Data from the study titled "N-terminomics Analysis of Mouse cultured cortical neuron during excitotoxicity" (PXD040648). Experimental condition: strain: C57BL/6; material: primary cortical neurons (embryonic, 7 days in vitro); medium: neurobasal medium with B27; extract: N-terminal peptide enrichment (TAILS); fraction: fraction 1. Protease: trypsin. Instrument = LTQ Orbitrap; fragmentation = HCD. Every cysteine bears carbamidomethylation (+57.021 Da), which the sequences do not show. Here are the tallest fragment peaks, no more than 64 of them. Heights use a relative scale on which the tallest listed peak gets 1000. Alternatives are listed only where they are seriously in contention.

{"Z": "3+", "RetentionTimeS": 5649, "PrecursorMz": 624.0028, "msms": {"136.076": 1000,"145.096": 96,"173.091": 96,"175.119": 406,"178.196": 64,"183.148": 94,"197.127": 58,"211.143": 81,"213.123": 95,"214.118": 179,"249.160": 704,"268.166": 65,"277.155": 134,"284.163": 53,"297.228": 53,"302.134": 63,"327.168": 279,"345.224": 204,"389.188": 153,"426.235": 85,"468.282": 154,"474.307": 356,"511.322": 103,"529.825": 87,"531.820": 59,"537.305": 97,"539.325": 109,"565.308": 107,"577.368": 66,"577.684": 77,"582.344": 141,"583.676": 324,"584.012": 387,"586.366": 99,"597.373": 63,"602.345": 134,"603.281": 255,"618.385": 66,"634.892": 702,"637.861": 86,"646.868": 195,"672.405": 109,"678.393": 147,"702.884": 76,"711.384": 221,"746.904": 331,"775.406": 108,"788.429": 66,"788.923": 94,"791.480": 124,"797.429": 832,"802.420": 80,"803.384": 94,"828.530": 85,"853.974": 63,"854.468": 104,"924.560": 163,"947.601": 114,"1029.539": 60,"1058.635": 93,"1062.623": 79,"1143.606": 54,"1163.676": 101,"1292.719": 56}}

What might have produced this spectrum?
YLTAEETDK[Dimethyl]IINYLR, probability 0.90

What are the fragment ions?
y1 (175.12); y4 (565.31); y5 (678.39); y6 (791.48); y7 (947.60); y7^2 (474.31); y8 (1062.62); y8^2 (531.82); y9 (1163.68); y9^2 (582.34); y10 (1292.72); y10^2 (646.87); y11^2 (711.38); y12^2 (746.90); y13^2 (797.43); y14^2 (853.97); b2 (277.16); y10-H2O^2 (637.86); y13-H2O^2 (788.43); y13-NH3^2 (788.92); a2 (249.16); internal-TA-CO (145.10); internal-TA (173.09); internal-TAE (302.13); imm Y (136.08); y14^2+i (854.47)

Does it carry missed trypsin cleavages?
The peptide contains none.

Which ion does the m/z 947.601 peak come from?
m/z 947.601, ion y7, the last 7 residues (KIINYLR), charge 1+.

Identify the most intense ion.
The ion imm Y accounts for m/z 136.076: the immonium ion of tyrosine.

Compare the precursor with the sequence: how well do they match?
Referenced to the computed m/z of 624.0034, the error is -1.0 ppm.